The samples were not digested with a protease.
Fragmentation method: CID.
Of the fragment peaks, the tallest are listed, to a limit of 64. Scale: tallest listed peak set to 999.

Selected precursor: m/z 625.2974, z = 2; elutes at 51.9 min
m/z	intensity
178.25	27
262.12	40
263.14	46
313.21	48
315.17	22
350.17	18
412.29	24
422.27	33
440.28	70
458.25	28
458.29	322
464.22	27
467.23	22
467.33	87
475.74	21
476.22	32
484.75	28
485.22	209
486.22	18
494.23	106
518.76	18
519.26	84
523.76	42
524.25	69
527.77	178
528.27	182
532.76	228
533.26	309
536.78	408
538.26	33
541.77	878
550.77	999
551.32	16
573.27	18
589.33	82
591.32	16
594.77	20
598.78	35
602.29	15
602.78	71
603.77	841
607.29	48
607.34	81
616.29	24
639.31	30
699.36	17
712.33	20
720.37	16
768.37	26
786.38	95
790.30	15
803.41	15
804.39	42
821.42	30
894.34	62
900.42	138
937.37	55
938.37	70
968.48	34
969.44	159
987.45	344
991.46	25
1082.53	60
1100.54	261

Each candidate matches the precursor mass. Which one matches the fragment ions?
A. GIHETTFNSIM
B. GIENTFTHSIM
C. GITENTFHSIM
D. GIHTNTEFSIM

Answer: A
Number of matched b and y ions: 12 for A, 7 for B, 8 for C and 7 for D.

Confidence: 0.99
Assigned peaks: {"263.14": "y2", "350.17": "y3", "464.22": "y4", "712.33": "y6", "538.26": "b5", "639.31": "b6", "786.38": "b7", "900.42": "b8", "987.45": "b9", "494.23": "b9(2+)", "1100.54": "b10", "550.77": "b10(2+)", "768.37": "b7-18", "969.44": "b9-18", "485.22": "b9-18(2+)", "1082.53": "b10-18", "541.77": "b10-18(2+)", "616.29": "precursor-18(2+)", "262.12": "internal FN", "315.17": "internal NSI"}